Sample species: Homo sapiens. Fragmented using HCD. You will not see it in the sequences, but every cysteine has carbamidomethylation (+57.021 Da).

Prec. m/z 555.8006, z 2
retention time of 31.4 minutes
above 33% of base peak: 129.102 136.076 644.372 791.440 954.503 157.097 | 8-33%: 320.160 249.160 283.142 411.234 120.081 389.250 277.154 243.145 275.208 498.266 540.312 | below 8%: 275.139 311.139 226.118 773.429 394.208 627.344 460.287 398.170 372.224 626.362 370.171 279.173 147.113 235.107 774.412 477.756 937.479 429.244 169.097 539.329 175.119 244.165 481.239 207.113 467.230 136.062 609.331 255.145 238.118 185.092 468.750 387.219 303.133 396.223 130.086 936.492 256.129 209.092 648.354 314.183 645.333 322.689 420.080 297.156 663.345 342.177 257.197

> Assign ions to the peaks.
147.113 y1
275.208 y2
389.250 y3
460.287 y4
279.173 y5^2
644.372 y6
322.689 y6^2
791.440 y7
396.223 y7^2
954.503 y8
477.756 y8^2
157.097 b1
320.160 b2
467.230 b3
130.086 y1-17
257.197 y2-18
372.224 y3-17
540.312 y5-17
626.362 y6-18
627.344 y6-17
773.429 y7-18
774.412 y7-17
387.219 y7-18^2
936.492 y8-18
937.479 y8-17
468.750 y8-18^2
129.102 a1
169.097 internal-PA
185.092 internal-SP
207.113 internal-FS-28
235.107 internal-FS
238.118 internal-SPA-18
243.145 internal-NK
256.129 internal-SPA
283.142 internal-PAN
311.139 internal-YF
314.183 internal-ANK
370.171 internal-SPAN
398.170 internal-YFS
411.234 internal-PANK
120.081 imm(F)
136.076 imm(Y)

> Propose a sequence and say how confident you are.
[+43.0058]-IYFSPANKK [high]

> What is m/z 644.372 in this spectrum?
m/z 644.372 is identified as y6, representing the last 6 residues (SPANKK), charge 1+.

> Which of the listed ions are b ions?
b1, b2 and b3.

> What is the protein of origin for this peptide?
Protein disulfide-isomerase A3 (PDIA3, P30101), residues 453 to 461.